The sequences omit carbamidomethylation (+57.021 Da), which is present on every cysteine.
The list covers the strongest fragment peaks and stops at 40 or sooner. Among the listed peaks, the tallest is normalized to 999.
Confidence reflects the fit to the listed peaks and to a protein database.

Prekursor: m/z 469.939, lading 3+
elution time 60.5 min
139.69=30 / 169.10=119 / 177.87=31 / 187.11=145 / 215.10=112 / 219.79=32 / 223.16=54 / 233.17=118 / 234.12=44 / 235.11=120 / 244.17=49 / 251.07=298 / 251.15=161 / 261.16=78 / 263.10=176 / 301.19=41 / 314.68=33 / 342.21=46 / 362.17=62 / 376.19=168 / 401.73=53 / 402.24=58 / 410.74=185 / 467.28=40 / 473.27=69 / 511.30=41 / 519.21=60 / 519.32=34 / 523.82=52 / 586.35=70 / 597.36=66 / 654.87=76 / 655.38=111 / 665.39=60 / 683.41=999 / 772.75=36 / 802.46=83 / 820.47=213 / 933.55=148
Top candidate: VDFILHPLATGPK
Confidence: firm, 99%
Chemical formula: C67H106N16O17; Theoretical neutral mass: 1406.7922 Da; Bond coverage: 11 of 12; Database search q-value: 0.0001; Residues the ladder does not order: P12-K13
Explained peaks:
* 244.17 = y(2)
* 301.19 = y(3)
* 402.24 = y(4)
* 473.27 = y(5)
* 586.35 = y(6)
* 683.41 = y(7)
* 342.21 = y(7) 2+
* 820.47 = y(8)
* 410.74 = y(8) 2+
* 933.55 = y(9)
* 467.28 = y(9) 2+
* 523.82 = y(10) 2+
* 597.36 = y(11) 2+
* 654.87 = y(12) 2+
* 215.10 = b(2)
* 362.17 = b(3)
* 665.39 = y(7)-H2O
* 802.46 = y(8)-H2O
* 401.73 = y(8)-H2O 2+
* 187.11 = a(2)
* 223.16 = int LH-CO
* 233.17 = int FI-CO
* 235.11 = int DF-CO
* 251.15 = int LH
* 261.16 = int FI
* 263.10 = int DF
* 376.19 = int DFI
* 511.30 = int FILH

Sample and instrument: Sample organism: Mus musculus. The proteins had been digested by trypsin. These are HCD spectra acquired on Q Exactive.